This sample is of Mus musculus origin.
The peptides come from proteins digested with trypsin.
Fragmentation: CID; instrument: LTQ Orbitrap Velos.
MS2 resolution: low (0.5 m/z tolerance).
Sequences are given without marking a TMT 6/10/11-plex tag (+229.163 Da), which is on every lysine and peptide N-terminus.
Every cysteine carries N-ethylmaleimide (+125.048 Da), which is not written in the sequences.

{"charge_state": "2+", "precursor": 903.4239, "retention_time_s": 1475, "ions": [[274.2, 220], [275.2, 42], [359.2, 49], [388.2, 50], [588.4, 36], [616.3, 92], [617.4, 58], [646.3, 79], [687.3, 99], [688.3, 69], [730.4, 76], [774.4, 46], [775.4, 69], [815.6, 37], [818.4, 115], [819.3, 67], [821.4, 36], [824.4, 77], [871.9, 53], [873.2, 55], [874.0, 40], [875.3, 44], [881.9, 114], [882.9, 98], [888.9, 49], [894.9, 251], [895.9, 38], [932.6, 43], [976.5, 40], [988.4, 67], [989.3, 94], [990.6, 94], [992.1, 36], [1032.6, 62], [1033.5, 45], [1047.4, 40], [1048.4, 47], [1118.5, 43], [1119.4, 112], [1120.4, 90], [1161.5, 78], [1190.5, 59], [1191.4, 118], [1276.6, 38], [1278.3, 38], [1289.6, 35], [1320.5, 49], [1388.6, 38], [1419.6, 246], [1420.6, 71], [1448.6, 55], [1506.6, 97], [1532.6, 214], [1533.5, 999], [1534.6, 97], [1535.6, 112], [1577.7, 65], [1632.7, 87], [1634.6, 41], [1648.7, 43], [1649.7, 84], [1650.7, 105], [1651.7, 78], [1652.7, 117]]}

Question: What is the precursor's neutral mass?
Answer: 1804.833 Da = 2 × (m/z − 1.00728).

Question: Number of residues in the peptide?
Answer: It contains 14 residues.

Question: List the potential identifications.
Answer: EQEAMGTAACADVR (prob. 0.99)

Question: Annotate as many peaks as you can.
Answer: y2 (274.2), b1 (359.2), a3 (588.4), b3 (616.3), b4 (687.3), y5 (688.3), b5 (818.4), b5+i (819.3), b6 (875.3), b7 (976.5), y9 (988.4), b8 (1047.4), b9 (1118.5), y10 (1119.4), y10+i (1120.4), y11 (1190.5), b12 (1532.6)

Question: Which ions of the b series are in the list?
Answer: b1, b3, b4, b5, b6, b7, b8, b9 and b12.

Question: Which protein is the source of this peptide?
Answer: Vacuolar protein sorting-associated protein 52 homolog (Vps52, Q8C754), residues 211 to 224.

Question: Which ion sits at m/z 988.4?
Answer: Ion y9 is the peak at m/z 988.4: the last 9 residues (GTAACADVR), charge 1+.

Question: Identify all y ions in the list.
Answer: y2, y5, y9, y10 and y11.